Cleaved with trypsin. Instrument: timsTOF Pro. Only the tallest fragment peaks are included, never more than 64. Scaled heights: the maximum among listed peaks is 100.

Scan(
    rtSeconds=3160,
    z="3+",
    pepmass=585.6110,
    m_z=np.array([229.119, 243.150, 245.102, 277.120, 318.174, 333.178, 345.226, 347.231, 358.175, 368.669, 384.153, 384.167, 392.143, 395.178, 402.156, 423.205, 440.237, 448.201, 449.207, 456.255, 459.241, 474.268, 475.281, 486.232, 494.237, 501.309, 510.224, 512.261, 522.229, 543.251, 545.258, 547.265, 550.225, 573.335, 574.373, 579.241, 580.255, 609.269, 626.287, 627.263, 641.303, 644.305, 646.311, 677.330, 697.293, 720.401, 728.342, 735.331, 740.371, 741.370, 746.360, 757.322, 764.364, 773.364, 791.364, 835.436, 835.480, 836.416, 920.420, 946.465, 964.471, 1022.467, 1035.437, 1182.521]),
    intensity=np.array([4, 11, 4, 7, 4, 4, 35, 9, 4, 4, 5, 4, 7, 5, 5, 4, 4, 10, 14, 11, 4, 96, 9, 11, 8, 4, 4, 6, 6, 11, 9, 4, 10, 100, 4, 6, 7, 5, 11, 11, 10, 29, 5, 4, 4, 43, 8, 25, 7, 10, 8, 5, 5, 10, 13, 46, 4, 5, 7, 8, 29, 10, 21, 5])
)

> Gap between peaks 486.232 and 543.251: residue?
The distance between the peaks is 57.019, which fits the residue mass of glycine (G), 57.021.

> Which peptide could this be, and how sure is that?
NKDQGTFEDFVEGLR, very strong

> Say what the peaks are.
int VE at 229.119; b2 at 243.150; int FE at 277.120; y3 at 345.226; b3 at 358.175; int FED at 392.143; y4-H2O at 456.255; y4 at 474.268; b4 at 486.232; b5 at 543.251; y9-H2O 2+ at 547.265; y5 at 573.335; b6-H2O at 626.287; b6-NH3 at 627.263; b11 2+ at 641.303; b6 at 644.305; b12-NH3 2+ at 697.293; y6 at 720.401; b7-H2O at 773.364; b7 at 791.364; y7 at 835.436; b8 at 920.420; y8-H2O at 946.465; y8 at 964.471; b9 at 1035.437; b10 at 1182.521

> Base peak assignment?
That peak, m/z 573.335, is y5: the last 5 residues (VEGLR), charge 1+.